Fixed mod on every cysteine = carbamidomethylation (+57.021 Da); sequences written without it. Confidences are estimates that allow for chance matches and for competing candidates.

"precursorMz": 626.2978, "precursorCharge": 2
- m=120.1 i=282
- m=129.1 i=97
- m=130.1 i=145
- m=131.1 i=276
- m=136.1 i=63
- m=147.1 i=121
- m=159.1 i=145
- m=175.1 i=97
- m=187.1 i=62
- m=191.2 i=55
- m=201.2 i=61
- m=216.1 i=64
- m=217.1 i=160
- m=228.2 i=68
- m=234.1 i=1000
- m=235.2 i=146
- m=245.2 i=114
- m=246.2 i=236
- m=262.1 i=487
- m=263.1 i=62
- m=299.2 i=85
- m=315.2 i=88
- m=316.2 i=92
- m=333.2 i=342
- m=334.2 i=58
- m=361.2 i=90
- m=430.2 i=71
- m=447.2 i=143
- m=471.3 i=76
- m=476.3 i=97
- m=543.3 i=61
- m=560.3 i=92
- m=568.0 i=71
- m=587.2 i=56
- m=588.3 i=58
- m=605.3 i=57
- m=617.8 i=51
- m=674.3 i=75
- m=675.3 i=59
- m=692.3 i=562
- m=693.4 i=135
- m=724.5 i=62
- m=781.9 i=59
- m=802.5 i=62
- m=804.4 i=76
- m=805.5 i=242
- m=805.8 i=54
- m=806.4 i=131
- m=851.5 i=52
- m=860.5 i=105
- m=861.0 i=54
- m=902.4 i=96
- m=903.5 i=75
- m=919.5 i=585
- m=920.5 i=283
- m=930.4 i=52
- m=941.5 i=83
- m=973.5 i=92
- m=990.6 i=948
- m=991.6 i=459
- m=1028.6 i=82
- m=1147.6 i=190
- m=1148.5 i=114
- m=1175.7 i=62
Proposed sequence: NFANLSEDDVK - near certain
PTMs: none
Monoisotopic mass: 1250.5779 Da
Mass error: +2.5 ppm
Matched intensity: 71%
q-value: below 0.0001
Protein's organism: Nitrosopumilus maritimus
Fragment ions:
y1 147.1
y2 246.2
y3 361.2
y4 476.3
y5 605.3
y6 692.3
y7 805.5
y8 919.5
y9 990.6
b2 262.1
b3 333.2
b4 447.2
b5 560.3
y1-H2O 129.1
y1-NH3 130.1
y2-H2O 228.2
y5-H2O 587.2
y5-NH3 588.3
y6-H2O 674.3
y8-NH3 902.4
y9-NH3 973.5
b2-NH3 245.2
b3-H2O 315.2
b3-NH3 316.2
b4-NH3 430.2
b5-NH3 543.3
a2 234.1
immonium F 120.1
y6 isotope 693.4
y8 isotope 920.5
y9 isotope 991.6

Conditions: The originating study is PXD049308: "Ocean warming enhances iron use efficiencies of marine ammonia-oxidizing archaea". Sampled organism(s): Nitrosopumilus maritimus SCM1. Sample conditions: strain: SCM1; material: whole cells; medium: trace metal clean medium with 1 mM ammonia. The digest was prepared with trypsin. Instrument = Orbitrap Fusion. Expect fragment mass errors of up to 0.5 m/z.